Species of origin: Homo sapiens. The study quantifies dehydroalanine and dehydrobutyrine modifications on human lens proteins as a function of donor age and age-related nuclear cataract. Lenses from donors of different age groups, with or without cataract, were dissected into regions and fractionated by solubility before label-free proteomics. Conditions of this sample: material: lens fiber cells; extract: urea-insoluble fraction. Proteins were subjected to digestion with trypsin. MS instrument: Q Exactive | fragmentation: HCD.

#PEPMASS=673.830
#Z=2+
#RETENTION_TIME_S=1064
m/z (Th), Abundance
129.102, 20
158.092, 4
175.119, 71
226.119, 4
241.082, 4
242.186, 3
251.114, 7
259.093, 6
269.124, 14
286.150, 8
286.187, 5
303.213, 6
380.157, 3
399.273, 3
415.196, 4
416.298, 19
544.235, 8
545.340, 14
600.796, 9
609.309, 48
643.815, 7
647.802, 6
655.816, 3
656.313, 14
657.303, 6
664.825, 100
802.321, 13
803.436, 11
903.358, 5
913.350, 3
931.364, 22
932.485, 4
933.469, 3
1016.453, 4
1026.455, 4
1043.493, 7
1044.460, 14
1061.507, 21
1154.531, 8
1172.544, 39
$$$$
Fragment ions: 175.12 is y1 | 303.21 is y2 | 416.30 is y3 | 545.34 is y4 | 1061.51 is y8 | 609.31 is y9++ | 286.15 is b2 | 415.20 is b3 | 544.24 is b4 | 802.32 is b6 | 931.36 is b7 | 1172.54 is b9 | 158.09 is y1-NH3 | 286.19 is y2-NH3 | 399.27 is y3-NH3 | 1043.49 is y8-H2O | 600.80 is y9-NH3++ | 269.12 is b2-NH3 | 913.35 is b7-H2O | 1154.53 is b9-H2O | 664.83 is precursor-H2O++ | 241.08 is int. EE-H2O | 242.19 is int. LK | 259.09 is int. EE
Shortlist:
1. EREEEEQ(deam)LKR	almost certain
Molecular formula: C54H91N17O23
Monoisotopic mass: 1345.6474 Da
Intensity explained: 79%
Bond coverage: 8 of 9
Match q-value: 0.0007
Protein's organism: Homo sapiens
Order not fixed by the main ion series: none